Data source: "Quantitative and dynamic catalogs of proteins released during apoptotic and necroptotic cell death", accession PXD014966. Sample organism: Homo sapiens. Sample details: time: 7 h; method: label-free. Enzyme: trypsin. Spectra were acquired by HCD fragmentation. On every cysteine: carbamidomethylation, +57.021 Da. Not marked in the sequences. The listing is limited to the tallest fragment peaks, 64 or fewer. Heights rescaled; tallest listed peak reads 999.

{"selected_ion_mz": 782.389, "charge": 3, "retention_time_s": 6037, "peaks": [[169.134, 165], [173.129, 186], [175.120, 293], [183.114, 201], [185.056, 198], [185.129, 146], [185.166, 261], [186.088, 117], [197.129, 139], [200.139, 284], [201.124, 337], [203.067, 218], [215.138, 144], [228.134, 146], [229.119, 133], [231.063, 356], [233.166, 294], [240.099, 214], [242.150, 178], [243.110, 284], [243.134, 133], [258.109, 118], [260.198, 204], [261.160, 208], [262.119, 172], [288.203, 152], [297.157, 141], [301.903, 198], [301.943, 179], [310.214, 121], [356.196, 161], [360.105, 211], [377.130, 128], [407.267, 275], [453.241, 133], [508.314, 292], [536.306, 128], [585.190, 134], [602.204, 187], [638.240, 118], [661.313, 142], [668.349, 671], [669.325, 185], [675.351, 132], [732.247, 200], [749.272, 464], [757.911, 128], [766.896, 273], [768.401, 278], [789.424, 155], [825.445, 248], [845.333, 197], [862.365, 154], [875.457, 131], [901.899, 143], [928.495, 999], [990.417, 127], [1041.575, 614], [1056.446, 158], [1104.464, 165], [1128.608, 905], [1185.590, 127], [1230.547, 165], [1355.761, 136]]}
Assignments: y(2) +LK 260.20, y(3) +F 407.27, y(4) +T 508.31, y(5) +C 668.35, y(7) +FL 928.50, y(8) +L 1041.58, y(9) +S 1128.61, y(11) +NL 1355.76, b(2) +DD 231.06, b(3) +E 360.11, b(5) +QN 602.20, b(6) +F 749.27, b(7) +I 862.37, b(8) +Q 990.42, b(9) +N 1104.46, b(5)-NH3 585.19, b(6)-NH3 732.25, b(7)-NH3 845.33, a(2) 203.07, internal-LS-CO 173.13, internal-LS-H2O 183.11, internal-NL-CO 200.14, internal-LS 201.12, internal-NL 228.13, internal-FI-CO 233.17, internal-EQ-H2O 240.10, internal-IQ 242.15, internal-QN 243.11, internal-EQ 258.11, internal-FI 261.16, internal-NF 262.12, internal-IQN 356.20
Top candidate: DDEQNFIQNLSLFLCTFLK (99%)
Modified residues: only the fixed ones
Chemical formula: C106H161N25O33S
Calculated monoisotopic mass: 2344.1409 Da
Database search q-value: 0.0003
Taxon: Homo sapiens
Measured neutral mass: 2344.145 Da
Stretches of unproven order: Q4-N5, F13-L14, L18-K19